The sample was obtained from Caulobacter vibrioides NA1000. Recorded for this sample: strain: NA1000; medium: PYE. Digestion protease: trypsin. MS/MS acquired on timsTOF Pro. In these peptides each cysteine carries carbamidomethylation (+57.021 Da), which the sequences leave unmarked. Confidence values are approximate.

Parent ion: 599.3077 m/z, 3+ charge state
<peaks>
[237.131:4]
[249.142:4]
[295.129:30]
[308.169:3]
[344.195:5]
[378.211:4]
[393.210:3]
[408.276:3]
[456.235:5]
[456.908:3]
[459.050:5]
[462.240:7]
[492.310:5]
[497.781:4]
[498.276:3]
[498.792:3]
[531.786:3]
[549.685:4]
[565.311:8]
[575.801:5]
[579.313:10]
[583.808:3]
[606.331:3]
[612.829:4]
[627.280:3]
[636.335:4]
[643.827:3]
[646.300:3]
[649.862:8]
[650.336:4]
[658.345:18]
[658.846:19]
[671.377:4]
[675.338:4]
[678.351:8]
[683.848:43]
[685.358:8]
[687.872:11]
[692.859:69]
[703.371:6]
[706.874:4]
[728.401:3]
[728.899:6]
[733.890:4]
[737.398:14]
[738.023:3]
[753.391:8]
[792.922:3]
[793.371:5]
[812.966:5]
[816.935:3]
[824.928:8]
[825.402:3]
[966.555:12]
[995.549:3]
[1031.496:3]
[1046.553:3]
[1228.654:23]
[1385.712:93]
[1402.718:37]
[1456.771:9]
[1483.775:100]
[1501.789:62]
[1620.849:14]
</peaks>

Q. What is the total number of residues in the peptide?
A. 16 residues long.

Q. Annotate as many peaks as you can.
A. 295.129 y2 | 237.131 b2 | 344.195 b6^2 | 497.781 b9^2 | 579.313 b10^2 | 1228.654 b11 | 658.345 b12^2 | 1402.718 b13 | 1501.789 b14 | 824.928 b15^2 | 692.859 b13-H2O^2 | 1483.775 b14-H2O | 308.169 internal HGL | 658.846 b12^2 13C

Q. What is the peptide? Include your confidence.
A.
* VHVLTHGLHYASSVFE: 99%